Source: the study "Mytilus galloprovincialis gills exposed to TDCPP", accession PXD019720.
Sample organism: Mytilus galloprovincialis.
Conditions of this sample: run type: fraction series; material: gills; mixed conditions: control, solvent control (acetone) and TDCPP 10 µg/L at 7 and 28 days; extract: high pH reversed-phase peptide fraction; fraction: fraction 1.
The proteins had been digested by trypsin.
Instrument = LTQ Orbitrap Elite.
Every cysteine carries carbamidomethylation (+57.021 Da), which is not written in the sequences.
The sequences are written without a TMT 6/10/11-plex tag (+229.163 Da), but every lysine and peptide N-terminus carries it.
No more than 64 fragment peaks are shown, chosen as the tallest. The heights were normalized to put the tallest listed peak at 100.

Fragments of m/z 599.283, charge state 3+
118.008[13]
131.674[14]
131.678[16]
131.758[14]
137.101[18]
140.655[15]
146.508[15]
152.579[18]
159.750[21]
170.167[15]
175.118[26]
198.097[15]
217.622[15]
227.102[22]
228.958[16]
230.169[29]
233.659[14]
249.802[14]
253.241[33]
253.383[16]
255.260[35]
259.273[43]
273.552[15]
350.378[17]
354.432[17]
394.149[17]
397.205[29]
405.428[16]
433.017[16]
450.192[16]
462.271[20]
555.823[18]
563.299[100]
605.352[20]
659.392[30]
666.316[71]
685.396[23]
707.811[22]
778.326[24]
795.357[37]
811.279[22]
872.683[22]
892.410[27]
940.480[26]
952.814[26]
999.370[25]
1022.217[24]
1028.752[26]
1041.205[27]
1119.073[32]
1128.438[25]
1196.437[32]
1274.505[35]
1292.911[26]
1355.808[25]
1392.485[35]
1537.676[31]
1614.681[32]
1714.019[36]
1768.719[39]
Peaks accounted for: 175.118 (y(1)), 666.316 (y(5)), 795.357 (y(6)), 892.410 (y(7)), 563.299 (b(3)), 778.326 (y(6)-NH3), 230.169 (whole tag)
Leading candidate: FGEPEDPESEQFR
Posterior probability: 0.90
Modified residues: only the fixed ones
Molecular formula: C76[13C]4H115N18[15N]O28
Calculated mass: 1794.8263 Da
Explained intensity: 21%
Bond coverage: 5 of 12
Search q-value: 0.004
Measured neutral mass: 1794.827 Da
Residues the ladder does not order: F1-E3, P4-D6, S9-F12